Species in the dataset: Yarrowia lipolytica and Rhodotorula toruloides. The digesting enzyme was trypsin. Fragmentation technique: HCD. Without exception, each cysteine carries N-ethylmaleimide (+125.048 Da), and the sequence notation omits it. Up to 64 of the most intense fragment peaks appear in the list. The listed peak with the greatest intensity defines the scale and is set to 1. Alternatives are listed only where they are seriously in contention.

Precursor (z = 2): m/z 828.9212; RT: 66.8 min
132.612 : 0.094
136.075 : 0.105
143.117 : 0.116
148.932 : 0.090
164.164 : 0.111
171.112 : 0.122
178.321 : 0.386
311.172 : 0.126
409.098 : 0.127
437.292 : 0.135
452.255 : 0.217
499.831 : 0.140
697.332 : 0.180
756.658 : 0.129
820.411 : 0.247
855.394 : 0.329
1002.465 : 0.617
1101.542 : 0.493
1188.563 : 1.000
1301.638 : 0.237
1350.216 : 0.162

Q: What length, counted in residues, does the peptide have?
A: 15 residues.

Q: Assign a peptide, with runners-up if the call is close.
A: GLANLSVFSASYYHK, 99%

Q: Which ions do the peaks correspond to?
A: Y immonium = 136.075, a2 = 143.117, b2 = 171.112, b5-NH3 = 452.255, y5 = 697.332, parent-NH3++ = 820.411, y7 = 855.394, y8 = 1002.465, y9 = 1101.542, y10 = 1188.563, y11 = 1301.638

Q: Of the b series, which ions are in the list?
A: b2.

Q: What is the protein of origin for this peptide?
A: Voltage-dependent ion-selective channel (Rt10032_c13g4990, A0A511KKS7, Rhodotorula toruloides), residues 198 to 212 (other genes whose proteins hold it: 2).

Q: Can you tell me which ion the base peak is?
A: That peak, m/z 1188.563, is y10: the last 10 residues (SVFSASYYHK), charge 1+.

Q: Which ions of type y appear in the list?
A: y5, y7, y8, y9, y10 and y11.